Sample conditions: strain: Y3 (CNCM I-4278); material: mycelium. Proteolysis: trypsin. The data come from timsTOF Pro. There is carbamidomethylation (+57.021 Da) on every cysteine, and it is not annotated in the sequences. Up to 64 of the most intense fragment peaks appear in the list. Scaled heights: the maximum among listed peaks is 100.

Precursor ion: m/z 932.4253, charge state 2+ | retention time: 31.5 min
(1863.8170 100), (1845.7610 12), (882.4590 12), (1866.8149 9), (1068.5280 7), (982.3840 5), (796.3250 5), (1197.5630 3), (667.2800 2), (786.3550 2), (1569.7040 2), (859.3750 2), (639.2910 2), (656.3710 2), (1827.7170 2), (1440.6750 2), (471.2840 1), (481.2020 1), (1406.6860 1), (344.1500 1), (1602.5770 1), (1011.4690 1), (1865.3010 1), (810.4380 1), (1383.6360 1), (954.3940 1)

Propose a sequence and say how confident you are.
FFEGWEGEPEGQLNPK
Confidence: 0.99

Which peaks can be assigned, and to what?
471.2840 = y4, 656.3710 = y6, 882.4590 = y8, 1068.5280 = y10, 1197.5630 = y11, 1383.6360 = y12, 1440.6750 = y13, 1569.7040 = y14, 481.2020 = b4, 667.2800 = b5, 796.3250 = b6, 982.3840 = b8, 639.2910 = a5, 954.3940 = a8

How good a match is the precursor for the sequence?
The calculated m/z is 932.4310, so the error is -6.2 ppm.

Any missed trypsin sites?
Missed sites: 0.